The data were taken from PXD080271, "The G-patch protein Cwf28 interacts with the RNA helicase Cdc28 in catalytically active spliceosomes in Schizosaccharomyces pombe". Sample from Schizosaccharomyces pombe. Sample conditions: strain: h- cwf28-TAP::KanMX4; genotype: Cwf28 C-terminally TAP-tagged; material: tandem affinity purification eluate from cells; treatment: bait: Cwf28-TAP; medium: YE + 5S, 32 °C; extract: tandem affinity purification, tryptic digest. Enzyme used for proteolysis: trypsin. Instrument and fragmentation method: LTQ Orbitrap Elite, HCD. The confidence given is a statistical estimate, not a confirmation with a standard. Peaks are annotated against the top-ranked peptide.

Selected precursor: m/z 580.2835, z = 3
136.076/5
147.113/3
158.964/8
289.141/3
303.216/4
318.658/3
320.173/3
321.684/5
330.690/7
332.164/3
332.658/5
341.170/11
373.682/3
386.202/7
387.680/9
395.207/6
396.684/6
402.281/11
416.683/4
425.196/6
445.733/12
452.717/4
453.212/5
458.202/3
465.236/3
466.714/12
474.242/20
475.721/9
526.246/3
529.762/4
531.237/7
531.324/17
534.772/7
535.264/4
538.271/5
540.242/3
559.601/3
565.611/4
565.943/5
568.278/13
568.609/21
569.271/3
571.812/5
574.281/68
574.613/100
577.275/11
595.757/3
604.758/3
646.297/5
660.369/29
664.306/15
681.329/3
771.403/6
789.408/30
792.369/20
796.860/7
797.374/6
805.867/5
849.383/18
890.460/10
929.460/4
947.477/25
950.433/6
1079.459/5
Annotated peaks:
147.113  y1 +K
303.216  y2 +R
402.281  y3 +V
531.324  y4 +E
660.369  y5 +E
330.690  y5^2+
789.408  y6 +E
395.207  y6^2+
890.460  y7 +T
445.733  y7^2+
947.477  y8 +G
474.242  y8^2+
538.271  y9^2+ +Q
320.173  b2 +YR
577.275  b4 +QE
289.141  b4^2+
664.306  b5 +S
332.658  b5^2+
792.369  b6 +Q
396.684  b6^2+
849.383  b7 +G
425.196  b7^2+
950.433  b8 +T
475.721  b8^2+
1079.459  b9 +E
540.242  b9^2+
604.758  b10^2+ +E
796.860  b13^2+ +EVR
321.684  y5-18^2+
771.403  y6-18
386.202  y6-18^2+
929.460  y8-18
465.236  y8-18^2+
529.762  y9-17^2+
387.680  b6-18^2+
416.683  b7-17^2+
466.714  b8-18^2+
531.237  b9-18^2+
595.757  b10-18^2+
574.281  parent-18^3+
574.613  parent-17^3+
136.076  Y immonium
First choice: YRQESQGTEEEVRK
Estimated confidence: high, 98%
Mods: none | Molecular formula: C71H115N23O28 | Theoretical neutral mass: 1737.8282 Da | Error: +0.3 ppm | Explained intensity: 81% | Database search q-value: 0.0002 | Organism: Schizosaccharomyces pombe | Precursor neutral mass: 1737.829 Da